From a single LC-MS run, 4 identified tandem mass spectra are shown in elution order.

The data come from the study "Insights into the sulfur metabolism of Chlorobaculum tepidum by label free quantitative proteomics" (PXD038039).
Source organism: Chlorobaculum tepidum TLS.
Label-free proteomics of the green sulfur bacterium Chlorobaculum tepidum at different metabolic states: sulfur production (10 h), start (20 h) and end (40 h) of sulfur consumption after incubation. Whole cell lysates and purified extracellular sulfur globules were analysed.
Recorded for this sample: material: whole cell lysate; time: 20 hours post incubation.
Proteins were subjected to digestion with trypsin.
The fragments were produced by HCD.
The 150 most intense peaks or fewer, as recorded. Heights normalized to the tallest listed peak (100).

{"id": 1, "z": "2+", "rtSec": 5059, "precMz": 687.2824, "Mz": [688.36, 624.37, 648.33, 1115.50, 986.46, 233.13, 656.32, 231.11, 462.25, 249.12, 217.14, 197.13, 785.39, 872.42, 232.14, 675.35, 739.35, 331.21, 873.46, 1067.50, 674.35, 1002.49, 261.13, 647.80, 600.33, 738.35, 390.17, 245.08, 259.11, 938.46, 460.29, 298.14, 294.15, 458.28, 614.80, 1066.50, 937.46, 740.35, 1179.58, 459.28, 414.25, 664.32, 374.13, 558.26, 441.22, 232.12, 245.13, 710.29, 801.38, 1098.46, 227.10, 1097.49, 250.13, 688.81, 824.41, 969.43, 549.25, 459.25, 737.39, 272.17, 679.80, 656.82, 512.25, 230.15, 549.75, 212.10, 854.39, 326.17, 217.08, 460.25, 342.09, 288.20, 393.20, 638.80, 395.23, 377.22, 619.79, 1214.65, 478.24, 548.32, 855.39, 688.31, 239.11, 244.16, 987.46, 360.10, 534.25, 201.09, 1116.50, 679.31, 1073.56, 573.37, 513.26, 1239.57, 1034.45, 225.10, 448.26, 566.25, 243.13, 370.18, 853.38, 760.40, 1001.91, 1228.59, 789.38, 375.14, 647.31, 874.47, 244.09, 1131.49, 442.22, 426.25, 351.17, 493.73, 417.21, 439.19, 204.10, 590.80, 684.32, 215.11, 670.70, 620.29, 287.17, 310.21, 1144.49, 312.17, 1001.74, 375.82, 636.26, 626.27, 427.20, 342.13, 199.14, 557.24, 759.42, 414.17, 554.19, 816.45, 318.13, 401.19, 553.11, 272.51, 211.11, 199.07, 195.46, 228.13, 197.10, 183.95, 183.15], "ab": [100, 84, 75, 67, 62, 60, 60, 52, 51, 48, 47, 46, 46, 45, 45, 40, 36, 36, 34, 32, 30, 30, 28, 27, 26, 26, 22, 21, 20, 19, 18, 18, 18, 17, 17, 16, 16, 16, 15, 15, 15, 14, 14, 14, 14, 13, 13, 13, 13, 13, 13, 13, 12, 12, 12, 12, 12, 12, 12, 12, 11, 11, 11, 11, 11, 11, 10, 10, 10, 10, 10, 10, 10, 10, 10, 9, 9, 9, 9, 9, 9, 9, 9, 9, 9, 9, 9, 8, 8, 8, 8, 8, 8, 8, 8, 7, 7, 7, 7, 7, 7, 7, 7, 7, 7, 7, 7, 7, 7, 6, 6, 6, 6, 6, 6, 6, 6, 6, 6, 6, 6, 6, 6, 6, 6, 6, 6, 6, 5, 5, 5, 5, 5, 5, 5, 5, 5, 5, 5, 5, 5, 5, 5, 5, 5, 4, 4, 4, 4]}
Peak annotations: 294.15 is y2 | 441.22 is y3 | 512.25 is y4 | 738.35 is y6 | 853.38 is y7 | 230.15 is y2-CH4SO | 377.22 is y3-CH4SO | 448.26 is y4-CH4SO | 674.35 is y6-CH4SO | 789.38 is y7-CH4SO | 259.11 is b2-H2O | 374.13 is b3-H2O | 249.12 is a2 | 250.13 is a2 M+1 | 375.14 is b3-H2O M+1 | 442.22 is y3 M+1 | 513.26 is y4 M+1
Interpretation: EFDEDPEAFM[+15.9949]K
Certainty: high, 90%
Other candidates: none
Mass error: +0.7 ppm
Protein's organism: Chlorobaculum tepidum

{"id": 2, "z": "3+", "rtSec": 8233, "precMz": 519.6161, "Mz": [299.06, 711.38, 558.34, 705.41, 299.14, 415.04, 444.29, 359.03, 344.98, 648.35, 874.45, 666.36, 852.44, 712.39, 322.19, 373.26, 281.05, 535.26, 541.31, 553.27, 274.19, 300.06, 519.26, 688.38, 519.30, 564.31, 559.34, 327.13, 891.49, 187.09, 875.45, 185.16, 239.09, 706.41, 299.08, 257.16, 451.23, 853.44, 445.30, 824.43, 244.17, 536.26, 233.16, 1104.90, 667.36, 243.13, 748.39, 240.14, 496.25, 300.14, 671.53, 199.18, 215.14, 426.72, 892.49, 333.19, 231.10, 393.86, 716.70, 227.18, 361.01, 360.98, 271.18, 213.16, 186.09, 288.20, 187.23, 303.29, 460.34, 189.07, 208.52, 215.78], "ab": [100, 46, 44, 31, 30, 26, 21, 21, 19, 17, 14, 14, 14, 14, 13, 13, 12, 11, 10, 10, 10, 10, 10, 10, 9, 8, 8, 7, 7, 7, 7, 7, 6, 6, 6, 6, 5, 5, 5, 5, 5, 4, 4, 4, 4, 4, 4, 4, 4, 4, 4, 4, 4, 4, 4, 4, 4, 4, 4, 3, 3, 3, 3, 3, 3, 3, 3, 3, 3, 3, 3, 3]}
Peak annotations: 274.19 is y2 | 373.26 is y3 | 444.29 is y4 | 558.34 is y5 | 705.41 is y6 | 891.49 is y7 | 553.27 is b6 | 666.36 is b7 | 852.44 is b8 | 426.72 is b8^2 | 257.16 is y2-NH3 | 541.31 is y5-NH3 | 688.38 is y6-NH3 | 535.26 is b6-H2O | 648.35 is b7-H2O | 445.30 is y4 M+1 | 536.26 is b6-H2O M+1 | 559.34 is y5 M+1 | 667.36 is b7 M+1 | 706.41 is y6 M+1 | 853.44 is b8 M+1 | 892.49 is y7 M+1
Interpretation: IGAHSSIWFNAVVR
Certainty: very high, 99%
Other candidates: none
Mass error: +0.3 ppm
Protein's organism: Chlorobaculum tepidum

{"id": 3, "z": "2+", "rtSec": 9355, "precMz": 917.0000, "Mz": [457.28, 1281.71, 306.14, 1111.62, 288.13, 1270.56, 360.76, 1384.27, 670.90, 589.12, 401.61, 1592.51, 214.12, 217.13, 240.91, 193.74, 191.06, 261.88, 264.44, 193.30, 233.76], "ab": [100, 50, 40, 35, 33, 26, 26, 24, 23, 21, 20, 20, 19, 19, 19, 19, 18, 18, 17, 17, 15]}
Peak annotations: 457.28 is y4 | 1111.62 is y10 | 1281.71 is y12 | 306.14 is b3 | 288.13 is b3-H2O | 214.12 is VN internal
Interpretation: GFTFVGIAVNEQLPNVK
Certainty: high, 90%
Other candidates: none
Mass error: +1.2 ppm
Protein's organism: Chlorobaculum tepidum

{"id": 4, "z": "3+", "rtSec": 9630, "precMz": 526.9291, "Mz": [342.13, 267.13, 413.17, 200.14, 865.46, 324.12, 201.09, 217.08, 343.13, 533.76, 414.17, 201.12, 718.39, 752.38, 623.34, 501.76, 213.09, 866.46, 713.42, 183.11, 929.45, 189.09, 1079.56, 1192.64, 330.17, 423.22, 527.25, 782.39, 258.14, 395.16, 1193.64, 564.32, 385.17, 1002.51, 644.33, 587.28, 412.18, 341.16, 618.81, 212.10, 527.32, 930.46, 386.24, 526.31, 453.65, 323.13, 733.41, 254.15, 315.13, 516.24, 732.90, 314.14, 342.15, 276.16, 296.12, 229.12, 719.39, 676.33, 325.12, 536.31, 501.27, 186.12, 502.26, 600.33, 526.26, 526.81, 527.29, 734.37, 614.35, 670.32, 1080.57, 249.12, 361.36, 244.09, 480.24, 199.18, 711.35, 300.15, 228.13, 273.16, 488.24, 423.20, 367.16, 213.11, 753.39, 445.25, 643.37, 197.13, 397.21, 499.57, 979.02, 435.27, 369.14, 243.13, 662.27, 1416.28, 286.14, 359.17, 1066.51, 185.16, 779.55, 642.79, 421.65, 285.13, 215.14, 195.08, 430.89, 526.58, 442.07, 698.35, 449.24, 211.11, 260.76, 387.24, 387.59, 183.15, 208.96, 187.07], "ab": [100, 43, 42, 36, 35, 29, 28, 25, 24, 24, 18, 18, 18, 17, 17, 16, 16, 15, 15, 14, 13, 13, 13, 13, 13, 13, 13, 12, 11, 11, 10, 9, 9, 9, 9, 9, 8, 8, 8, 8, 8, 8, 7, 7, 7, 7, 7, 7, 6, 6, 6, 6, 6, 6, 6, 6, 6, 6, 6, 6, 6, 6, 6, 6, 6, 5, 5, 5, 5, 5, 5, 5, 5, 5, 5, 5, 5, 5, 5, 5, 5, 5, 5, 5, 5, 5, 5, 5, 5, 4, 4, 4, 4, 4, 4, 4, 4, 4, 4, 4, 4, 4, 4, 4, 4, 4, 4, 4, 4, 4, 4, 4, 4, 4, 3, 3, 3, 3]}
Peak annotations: 435.27 is y3 | 564.32 is y4 | 711.35 is y5 | 782.39 is y6 | 929.45 is y7 | 1066.51 is y8 | 533.76 is y8^2 | 618.81 is y10^2 | 676.33 is y11^2 | 228.13 is b2 | 718.39 is y6-CH4SO | 865.46 is y7-CH4SO | 1002.51 is y8-CH4SO | 501.76 is y8-CH4SO^2 | 644.33 is y11-CH4SO^2 | 211.11 is b2-NH3 | 200.14 is a2 | 502.26 is y8-CH4SO^2 M+1 | 719.39 is y6-CH4SO M+1 | 866.46 is y7-CH4SO M+1 | 930.46 is y7 M+1
Interpretation: NLDGIHFAM[+15.9949]EFLR
Certainty: high, 90%
Other candidates: none
Mass error: -0.4 ppm
Protein's organism: Chlorobaculum tepidum
Likely interfering peptide: ISGKIDVLESLFEK [z=3] - 201.12 is b2 | 258.14 is b3 | 276.16 is y2 | 386.24 is b4 | 423.22 is y3 | 536.31 is y4 | 614.35 is b6 | 623.34 is y5 | 713.42 is b7 | 752.38 is y6 | 1079.56 is y9 | 1192.64 is y10